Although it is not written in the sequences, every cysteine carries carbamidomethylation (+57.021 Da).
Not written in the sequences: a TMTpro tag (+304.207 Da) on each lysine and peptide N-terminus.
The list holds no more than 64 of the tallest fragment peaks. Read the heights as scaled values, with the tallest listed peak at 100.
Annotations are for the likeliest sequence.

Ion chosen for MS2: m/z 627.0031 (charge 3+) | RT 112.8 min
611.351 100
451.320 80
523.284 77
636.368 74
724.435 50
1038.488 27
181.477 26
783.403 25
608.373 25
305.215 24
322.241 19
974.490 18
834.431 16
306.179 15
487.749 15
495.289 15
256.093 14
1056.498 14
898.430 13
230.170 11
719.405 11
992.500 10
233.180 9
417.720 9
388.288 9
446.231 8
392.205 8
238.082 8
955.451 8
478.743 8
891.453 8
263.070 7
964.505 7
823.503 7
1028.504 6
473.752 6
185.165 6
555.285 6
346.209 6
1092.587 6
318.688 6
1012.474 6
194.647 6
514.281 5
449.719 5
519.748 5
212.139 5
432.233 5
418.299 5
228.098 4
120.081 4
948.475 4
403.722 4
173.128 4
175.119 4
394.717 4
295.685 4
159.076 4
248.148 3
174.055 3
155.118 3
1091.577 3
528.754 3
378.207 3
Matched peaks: 451.32 [y1], 611.35 [y2], 306.18 [y2++], 724.44 [y3], 823.50 [y4], 523.28 [b1], 636.37 [b2], 783.40 [b3], 898.43 [b4], 955.45 [b5], 1056.50 [b6], 719.41 [b3-CH4SO], 834.43 [b4-CH4SO], 891.45 [b5-CH4SO], 992.50 [b6-CH4SO], 1038.49 [b6-H2O], 495.29 [a1], 608.37 [a2], 1028.50 [a6], 159.08 [int(GT)], 263.07 [int(M[+15.9949]D)], 305.22 [whole tag]
Interpretation: W[+31.9898]LM[+15.9949]DGTVLCK (90%)
Modifications: dioxidation on W1 and oxidation on M3; Molecular formula: C70[13C]14H137N15[15N]4O24S2; Precursor mass error: -0.1 ppm; Matched intensity: 67%; Cleavages seen: 9 of 9; Precursor neutral mass: 1877.987 Da; Order not shown by the fragments: none

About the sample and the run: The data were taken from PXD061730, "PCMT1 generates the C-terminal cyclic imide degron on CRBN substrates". The study's record names Homo sapiens and Mus musculus. Sample conditions: run type: fraction series; material: hippocampus; tmt channels: wild type and Crbn knockout mice (4 each); fraction: 7. enzyme=trypsin. Tandem mass spectra were obtained on Orbitrap Eclipse by means of HCD fragmentation.